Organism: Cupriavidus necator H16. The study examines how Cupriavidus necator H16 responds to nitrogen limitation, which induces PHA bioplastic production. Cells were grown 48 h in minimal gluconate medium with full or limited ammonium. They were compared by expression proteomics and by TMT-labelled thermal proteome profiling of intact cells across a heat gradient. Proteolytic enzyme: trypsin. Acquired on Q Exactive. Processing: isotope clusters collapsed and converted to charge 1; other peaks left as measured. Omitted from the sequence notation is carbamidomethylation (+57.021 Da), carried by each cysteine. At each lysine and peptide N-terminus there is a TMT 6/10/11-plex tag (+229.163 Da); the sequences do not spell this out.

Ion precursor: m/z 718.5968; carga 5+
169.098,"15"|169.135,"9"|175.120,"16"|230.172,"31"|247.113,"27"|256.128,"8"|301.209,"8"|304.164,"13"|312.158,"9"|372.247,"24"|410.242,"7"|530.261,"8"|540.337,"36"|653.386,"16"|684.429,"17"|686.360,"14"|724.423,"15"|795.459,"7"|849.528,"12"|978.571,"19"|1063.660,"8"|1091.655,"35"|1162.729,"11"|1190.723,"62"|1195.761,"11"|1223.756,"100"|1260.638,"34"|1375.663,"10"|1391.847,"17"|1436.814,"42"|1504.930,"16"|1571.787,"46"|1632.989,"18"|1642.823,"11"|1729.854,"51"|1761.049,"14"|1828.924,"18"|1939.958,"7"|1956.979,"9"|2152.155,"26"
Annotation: 1223.756 is b9, 1729.854 is y16, 1571.787 is y14, 540.337 is b4, 1260.638 is y11, 230.172 is cleaved tag, 372.247 is b2, 1828.924 is y17, 1632.989 is b13, 1391.847 is b11, 684.429 is internal-P[+15.9949]AAAK, 653.386 is b5, 1504.930 is b12, 175.120 is y1, 169.098 is internal-AP, 724.423 is b6, 686.360 is y5, 1761.049 is b14, 304.164 is y2, 1195.761 is a9, 1642.823 is y15, 1375.663 is y12, 312.158 is internal-PVD, 1956.979 is y18, 530.261 is y4, 301.209 is b1, 256.128 is internal-AP[+15.9949]A, 1939.958 is y18-NH3, 795.459 is b7, 410.242 is internal-PALQ
Rank 1: AAPAP[+15.9949]AAAKPALQQVSAPVDFAALGDRPEER, 90%
Mods: oxidation on P5; Formula: C153[13C]8H260N42[15N]2O48; Theoretical neutral mass: 3587.9466 Da; Precursor error: +0.3 ppm; Explained intensity: 71%; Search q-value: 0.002; Neutral mass: 3587.948 Da